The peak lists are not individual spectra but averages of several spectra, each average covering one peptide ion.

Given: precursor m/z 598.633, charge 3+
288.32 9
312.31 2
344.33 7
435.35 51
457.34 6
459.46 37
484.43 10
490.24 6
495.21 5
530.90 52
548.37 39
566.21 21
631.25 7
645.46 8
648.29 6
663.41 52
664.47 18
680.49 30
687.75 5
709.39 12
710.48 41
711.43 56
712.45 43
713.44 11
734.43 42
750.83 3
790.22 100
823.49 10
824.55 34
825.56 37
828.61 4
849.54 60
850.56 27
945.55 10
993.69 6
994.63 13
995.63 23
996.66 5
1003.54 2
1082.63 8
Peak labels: 288.32 = y2 +IR; 435.35 = y3 +F; 548.37 = y4 +L; 663.41 = y5 +D; 734.43 = y6 +A; 849.54 = y7 +D; 790.22 = y13++; 490.24 = b4; 945.55 = b8; 530.90 = b9++ +D; 566.21 = b10++ +A; 680.49 = b12++ +DL; 645.46 = y5-H2O; 312.31 = b3-H2O; 664.47 = y5 M+1; 850.56 = y7 M+1
Matches:
- TNNC[Carbamidomethyl]IKDVDADLFIR - 99%
Molecular formula: C76H124N22O26S; Calculated monoisotopic mass: 1792.8778 Da; Bond coverage: 8 of 14; Order not fixed by the main ion series: T1-N2, N3-C4, I5-V8, I14-R15

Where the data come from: Biological source: Plasmodium falciparum. How were the ions fragmented? By CID. Low-resolution MS/MS; allow 0.5 m/z on fragment masses.